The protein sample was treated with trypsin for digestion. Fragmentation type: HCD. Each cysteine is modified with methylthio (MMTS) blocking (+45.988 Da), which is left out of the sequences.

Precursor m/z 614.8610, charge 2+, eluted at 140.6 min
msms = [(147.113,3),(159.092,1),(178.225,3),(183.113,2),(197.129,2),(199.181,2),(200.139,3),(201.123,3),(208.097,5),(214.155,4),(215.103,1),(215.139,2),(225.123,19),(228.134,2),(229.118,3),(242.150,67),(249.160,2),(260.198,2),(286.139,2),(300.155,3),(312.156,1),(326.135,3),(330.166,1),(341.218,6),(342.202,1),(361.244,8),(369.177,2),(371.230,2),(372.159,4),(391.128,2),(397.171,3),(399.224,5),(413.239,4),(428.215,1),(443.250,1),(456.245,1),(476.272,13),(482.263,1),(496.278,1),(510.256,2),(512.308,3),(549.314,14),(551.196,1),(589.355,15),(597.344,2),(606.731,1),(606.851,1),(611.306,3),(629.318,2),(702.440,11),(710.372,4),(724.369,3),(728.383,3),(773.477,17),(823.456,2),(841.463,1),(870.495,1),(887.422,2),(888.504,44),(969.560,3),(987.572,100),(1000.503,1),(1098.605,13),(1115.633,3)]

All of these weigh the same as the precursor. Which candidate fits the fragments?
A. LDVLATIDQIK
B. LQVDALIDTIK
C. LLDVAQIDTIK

B
b and y ions matched to peaks: 6 for A, 13 for B and 8 for C.

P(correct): 0.99
Assignments:
| m/z | ion |
|---|---|
| 987.572 | y9 |
| 242.150 | b2 |
| 888.504 | y8 |
| 225.123 | b2-NH3 |
| 773.477 | y7 |
| 589.355 | y5 |
| 549.314 | y10-H2O^2 |
| 476.272 | y4 |
| 1098.605 | y10-NH3 |
| 702.440 | y6 |
| 361.244 | y3 |
| 341.218 | b3 |
| 399.224 | int. VDAL |
| 214.155 | a2 |
| 413.239 | int. DALI |
| 1115.633 | y10 |
| 201.123 | int. ID-CO |
| 147.113 | y1 |
| 969.560 | y9-H2O |
| 229.118 | int. ID |
| 300.155 | int. DAL |
| 200.139 | int. QV-CO |
| 286.139 | int. VDA |
| 510.256 | b5-NH3 |
| 260.198 | y2 |
| 197.129 | int. TI-H2O |
| 215.139 | int. TI |
| 228.134 | int. QV |
| 312.156 | int. IDT-H2O |
| 456.245 | b4 |
| 330.166 | int. IDT |
| 215.103 | int. VD |
| 342.202 | int. LID |
| 870.495 | y8-H2O |
| 443.250 | int. LIDT |